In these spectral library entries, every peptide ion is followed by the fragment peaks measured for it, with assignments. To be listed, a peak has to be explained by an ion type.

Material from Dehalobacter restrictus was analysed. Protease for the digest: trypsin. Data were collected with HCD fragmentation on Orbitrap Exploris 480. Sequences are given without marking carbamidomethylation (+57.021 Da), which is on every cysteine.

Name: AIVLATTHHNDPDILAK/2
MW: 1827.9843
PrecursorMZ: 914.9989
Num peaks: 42
110.071 16 Imm-H
129.103 28 y1-H2O+
130.086 14 y1-NH3+
147.113 34 y1+
157.134 35 a2+
185.129 67 b2+
200.140 12 y2-H2O+
218.150 38 y2+
284.197 74 b3+
326.172 12 internal-PDI
331.234 35 y3+
397.282 21 b4+
439.257 7 internal-PDIL
444.319 25 y4+
468.320 13 b5+
504.197 12 internal-HHND
580.298 10 y10++
587.308 17 b11++
652.405 14 b7-H2O+
656.401 94 y6+
681.346 8 y12++
684.837 9 b13-NH3++
693.344 100 b13++
708.363 9 y13-NH3++
716.867 11 y13++
749.885 37 b14++
771.432 12 y7+
773.410 11 y14++
789.469 7 b8-H2O+
806.426 12 b15++
885.474 25 y8+
906.496 13 p-NH3++
944.534 17 b9+
1022.523 36 y9+
1159.594 24 y10+
1173.601 67 b11+
1260.641 17 y11+
1361.698 16 y12+
1385.692 24 b13+
1432.727 16 y13+
1498.765 15 b14+
1545.830 10 y14+
Conf.: 99%

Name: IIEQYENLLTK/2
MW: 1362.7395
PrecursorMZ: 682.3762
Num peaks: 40
129.102 10 y1-H2O+
130.086 5 y1-NH3+
136.076 20 Imm-Y
147.113 13 y1+
199.180 100 a2+
200.139 2 internal-NL-CO
215.139 7 internal-LT
227.176 36 b2+
228.135 2 internal-NL
230.150 3 y2-H2O+
240.098 10 internal-EQ-H2O
243.134 7 internal-IE
244.093 3 internal-EN
248.161 16 y2+
258.109 7 internal-EQ
292.129 4 internal-QY
293.114 3 internal-YE
341.218 2 internal-NLL
356.218 5 b3+
357.177 4 internal-ENL
361.245 11 y3+
371.193 3 internal-IEQ
403.161 5 internal-EQY-H2O
407.156 7 internal-YEN
421.172 3 internal-EQY
474.328 8 y4+
495.766 4 y8-H2O++
520.240 5 internal-YENL
588.371 13 y5+
699.403 3 y6-H2O+
717.414 17 y6+
873.397 3 b7-NH3+
880.477 29 y7+
890.424 4 b7+
990.526 4 y8-H2O+
991.511 11 y8-NH3+
1008.536 15 y8+
1119.568 9 y9-H2O+
1137.580 46 y9+
1250.662 6 y10+
Conf.: 99%

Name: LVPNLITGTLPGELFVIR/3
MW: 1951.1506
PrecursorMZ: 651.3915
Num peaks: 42
120.081 6 Imm-F
127.087 3 internal-PG-CO
155.081 10 internal-PG
158.092 2 y1-NH3+
175.119 15 y1+
185.165 31 a2+
212.103 16 internal-PN
213.160 14 b2+
215.139 1 internal-IT
228.135 2 internal-NL
233.165 2 internal-LF-CO
261.161 1 internal-LF
271.177 3 y2-NH3+
284.124 13 internal-PGE
288.202 5 y2+
325.187 30 internal-PNL
341.217 2 internal-NLI
369.214 2 internal-GTLP
373.208 2 internal-ITGT
387.272 6 y3+
397.209 7 internal-LPGE
424.255 2 b4+
438.271 16 internal-PNLI
456.769 3 y8-H2O++
465.774 48 y8++
534.340 21 y4+
537.340 4 b5+
539.319 7 internal-PNLIT
544.277 3 internal-PGELF
596.338 4 internal-PNLITG
643.341 2 internal-PGELFV
647.423 19 y5+
776.466 11 y6+
833.487 37 y7+
891.531 4 b9-H2O+
909.543 2 b9+
912.524 1 y8-H2O+
913.513 2 y8-NH3+
930.540 100 y8+
1043.628 4 y9+
1201.699 4 y11+
1302.747 8 y12+
Conf.: 99%

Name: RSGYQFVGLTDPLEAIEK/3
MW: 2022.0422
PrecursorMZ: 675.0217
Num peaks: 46
120.081 100 Imm-F
129.102 10 y1-H2O+
130.086 6 y1-NH3+
136.076 9 Imm-Y
143.118 15 internal-GL-CO
147.113 13 y1+
171.113 10 internal-GL
183.149 7 internal-PL-CO
211.144 7 internal-PL
215.139 5 internal-LT
217.082 5 internal-TD
254.150 5 internal-GLT-H2O
258.145 8 y2-H2O+
272.160 5 internal-GLT
276.156 7 y2+
296.646 14 b5++
314.172 4 internal-LEA
340.186 11 internal-PLE
370.180 9 b6++
389.239 8 y3+
400.232 23 y7++
411.224 19 internal-PLEA
448.224 5 b8++
455.211 4 internal-DPLE
460.277 16 y4+
464.225 16 b4+
524.309 9 internal-PLEAI
564.289 6 a5+
589.319 15 y5+
592.283 72 b5+
653.351 5 internal-PLEAIE
702.402 8 y6+
711.357 30 a6+
739.352 85 b6+
799.456 71 y7+
810.425 21 a7+
838.419 25 b7+
867.445 7 a8+
895.442 70 b8+
914.482 23 y8+
980.534 10 a9+
1008.526 12 b9+
1015.531 26 y9+
1167.623 5 y11-H2O+
1185.637 27 y11+
1224.600 8 b11+
Conf.: 99%

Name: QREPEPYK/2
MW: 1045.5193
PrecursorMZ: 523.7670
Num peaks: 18
112.087 1 Imm-R-NH3
129.102 42 y1-H2O+
130.086 40 y1-NH3+
136.076 100 Imm-Y
147.113 50 y1+
292.165 3 y2-H2O+
293.149 1 y2-NH3+
310.176 20 y2+
320.656 1 b5++
369.182 2 b6++
407.227 5 y3+
414.208 2 b3+
511.260 2 b4+
514.761 3 p-H2O++
612.306 4 a5+
622.293 3 b5-H2O+
623.274 3 b5-NH3+
640.305 17 b5+
Conf.: 95%